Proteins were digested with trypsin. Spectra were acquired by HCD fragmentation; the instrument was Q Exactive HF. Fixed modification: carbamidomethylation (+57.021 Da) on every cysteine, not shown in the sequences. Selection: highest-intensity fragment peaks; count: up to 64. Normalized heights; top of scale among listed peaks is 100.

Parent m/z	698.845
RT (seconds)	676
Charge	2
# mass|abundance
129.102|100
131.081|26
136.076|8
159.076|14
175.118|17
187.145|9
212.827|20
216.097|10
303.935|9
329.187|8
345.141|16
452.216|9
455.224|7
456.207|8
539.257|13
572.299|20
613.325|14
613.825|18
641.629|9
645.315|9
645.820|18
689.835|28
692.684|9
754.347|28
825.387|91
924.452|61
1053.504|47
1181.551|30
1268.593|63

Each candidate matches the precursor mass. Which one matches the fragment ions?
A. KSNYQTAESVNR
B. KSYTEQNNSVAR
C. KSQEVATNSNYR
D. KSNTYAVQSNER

Select C (KSQEVATNSNYR). The b and y ions that match come to 3 for A, 3 for B, 9 for C and 3 for D.

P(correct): 99%
Fragment matches:
| m/z | ion |
|---|---|
| 825.39 | y7 |
| 1268.59 | y11 |
| 924.45 | y8 |
| 1053.50 | y9 |
| 1181.55 | y10 |
| 754.35 | y6 |
| 689.84 | precursor-18^2 |
| 572.30 | b5 |
| 175.12 | y1 |
| 345.14 | internal SQE |
| 539.26 | y4 |
| 216.10 | internal SQ |
| 136.08 | Imm-Y |
| 456.21 | b4-17 |
| 455.22 | b4-18 |